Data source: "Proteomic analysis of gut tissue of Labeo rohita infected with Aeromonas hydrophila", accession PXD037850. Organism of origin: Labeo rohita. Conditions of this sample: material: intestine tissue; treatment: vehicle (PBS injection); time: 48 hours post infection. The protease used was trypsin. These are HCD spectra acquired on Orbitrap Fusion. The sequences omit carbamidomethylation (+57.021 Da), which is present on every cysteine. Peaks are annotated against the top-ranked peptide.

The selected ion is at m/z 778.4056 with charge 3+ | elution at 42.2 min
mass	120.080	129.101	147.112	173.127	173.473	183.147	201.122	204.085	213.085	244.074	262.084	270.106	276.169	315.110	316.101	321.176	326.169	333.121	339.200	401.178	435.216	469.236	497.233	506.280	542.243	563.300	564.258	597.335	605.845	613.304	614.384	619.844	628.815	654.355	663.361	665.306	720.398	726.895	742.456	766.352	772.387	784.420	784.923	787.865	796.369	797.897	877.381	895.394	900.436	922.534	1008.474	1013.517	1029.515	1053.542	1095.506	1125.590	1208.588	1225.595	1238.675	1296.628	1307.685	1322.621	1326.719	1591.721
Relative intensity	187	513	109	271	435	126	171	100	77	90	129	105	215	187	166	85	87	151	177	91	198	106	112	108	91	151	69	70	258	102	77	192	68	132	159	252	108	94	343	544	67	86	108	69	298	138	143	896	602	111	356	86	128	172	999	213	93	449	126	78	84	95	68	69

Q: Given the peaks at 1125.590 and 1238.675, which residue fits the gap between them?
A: The observed gap, 113.085, agrees with the residue mass of leucine or isoleucine (L/I), 113.084.

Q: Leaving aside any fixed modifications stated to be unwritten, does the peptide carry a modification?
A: Yes, namely deamidation on N9.

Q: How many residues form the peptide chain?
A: It contains 22 residues.

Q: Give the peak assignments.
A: imm. F (120.08), y1-H2O+ (129.10), y1+ (147.11), int. IS-CO (173.13), int. IS (201.12), int. PGN[Deamidated] (270.11), b2+ (276.17), y3+ (321.18), int. PIQ (339.20), y4+ (435.22), int. PGN[Deamidated]GGI (497.23), b9++ (506.28), b11++ (563.30), y5+ (564.26), b12++ (619.84), b13-H2O++ (654.36), b13++ (663.36), y6+ (665.31), b6+ (742.46), y7+ (766.35), parent-H2O+++ (772.39), b15++ (784.42), b15++ M+1 (784.92), y16-NH3++ (787.87), y16++ (796.37), y8-H2O+ (877.38), y8+ (895.39), y9+ (1008.47), y20++ (1029.52), y10+ (1095.51), b11+ (1125.59), y11+ (1208.59), b12+ (1238.68), b13-H2O+ (1307.69), y13+ (1322.62), y16+ (1591.72)

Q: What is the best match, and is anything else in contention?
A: FKKPIQPGN[Deamidated]GGISIETTENSSK
Assignment confidence: 95%

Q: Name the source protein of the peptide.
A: Myosin light chain kinase, smooth muscle (H4Q32_011874, A0ABQ8MKI5), residues 395 to 416; it is shared, with other genes numbering 1.

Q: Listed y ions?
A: y1, y3, y4, y5, y6, y7, y8, y9, y10, y11, y13, y16 and y20.